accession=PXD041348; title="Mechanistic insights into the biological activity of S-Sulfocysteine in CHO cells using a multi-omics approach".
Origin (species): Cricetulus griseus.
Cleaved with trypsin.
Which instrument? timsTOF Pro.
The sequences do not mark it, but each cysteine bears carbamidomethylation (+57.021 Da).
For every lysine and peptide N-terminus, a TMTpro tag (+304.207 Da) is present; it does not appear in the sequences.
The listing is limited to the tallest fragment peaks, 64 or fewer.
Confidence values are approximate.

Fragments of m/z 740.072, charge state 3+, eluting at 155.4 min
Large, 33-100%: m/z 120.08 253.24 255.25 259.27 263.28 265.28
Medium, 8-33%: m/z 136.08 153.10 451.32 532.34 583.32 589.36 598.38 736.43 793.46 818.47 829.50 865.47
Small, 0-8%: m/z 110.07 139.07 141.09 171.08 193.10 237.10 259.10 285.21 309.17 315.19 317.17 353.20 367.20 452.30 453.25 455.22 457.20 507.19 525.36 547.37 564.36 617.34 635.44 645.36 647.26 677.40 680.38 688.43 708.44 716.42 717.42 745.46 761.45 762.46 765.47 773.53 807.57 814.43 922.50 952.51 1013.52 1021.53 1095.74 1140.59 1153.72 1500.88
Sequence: VQGFESSTFLGYFK 0.99
Elemental formula: C93[13C]14H158N18[15N]4O28; Theoretical neutral mass: 2217.1967 Da; Order taken from the database: V1-Q2, S7-T8, F9-L10
Fragment ions: 120.08: imm F; 136.08: imm Y; 451.32: y_1; 532.34: b_2; 589.36: b_3; 598.38: y_2; 708.44: a_4; 736.43: b_4; 761.45: y_3; 818.47: y_4; 865.47: b_5; 952.51: b_6; 1021.53: b_7-18; 1140.59: b_8